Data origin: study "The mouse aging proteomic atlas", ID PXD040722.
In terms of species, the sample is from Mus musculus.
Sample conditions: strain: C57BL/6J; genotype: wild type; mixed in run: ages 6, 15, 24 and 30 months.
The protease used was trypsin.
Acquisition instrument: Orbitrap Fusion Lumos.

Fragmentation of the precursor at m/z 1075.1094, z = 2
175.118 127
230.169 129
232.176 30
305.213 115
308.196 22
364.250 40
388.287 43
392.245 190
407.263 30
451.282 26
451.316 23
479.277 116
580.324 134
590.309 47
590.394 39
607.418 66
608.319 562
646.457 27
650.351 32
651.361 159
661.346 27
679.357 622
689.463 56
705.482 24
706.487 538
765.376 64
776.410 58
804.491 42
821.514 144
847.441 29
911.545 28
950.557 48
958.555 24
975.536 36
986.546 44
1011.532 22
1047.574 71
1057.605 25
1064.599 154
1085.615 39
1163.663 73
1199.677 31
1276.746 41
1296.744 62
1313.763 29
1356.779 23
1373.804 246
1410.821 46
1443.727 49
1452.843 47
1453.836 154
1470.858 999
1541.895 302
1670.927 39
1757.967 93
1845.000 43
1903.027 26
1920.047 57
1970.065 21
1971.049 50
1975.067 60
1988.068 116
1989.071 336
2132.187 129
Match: (tmtpro)-SSEAPPLVNEDVK(tmtpro)R
Probability correct: 99%
PTMs: a TMTpro tag on the N-terminus and a TMTpro tag on K13
Share of listed intensity explained: 79%
Backbone bonds with an ion: 13 of 13
Precursor neutral mass: 2148.204 Da
Peak annotations: 175.118 is y1, 607.418 is y2, 706.487 is y3, 821.514 is y4, 950.557 is y5, 1064.599 is y6, 1163.663 is y7, 1276.746 is y8, 1373.804 is y9, 1470.858 is y10, 1541.895 is y11, 1670.927 is y12, 1757.967 is y13, 392.245 is b1, 479.277 is b2, 608.319 is b3, 679.357 is b4, 776.410 is b5, 986.546 is b7, 1085.615 is b8, 1443.727 is b11, 590.394 is y2-NH3, 689.463 is y3-NH3, 804.491 is y4-NH3, 1047.574 is y6-NH3, 1356.779 is y9-NH3, 1452.843 is y10-H2O, 1453.836 is y10-NH3, 590.309 is b3-H2O, 661.346 is b4-H2O, 364.250 is a1, 451.282 is a2, 580.324 is a3, 651.361 is a4, 958.555 is a7, 308.196 is internal PPL, 407.263 is internal PPLV, 650.351 is internal PPLVNE, 305.213 is intact tag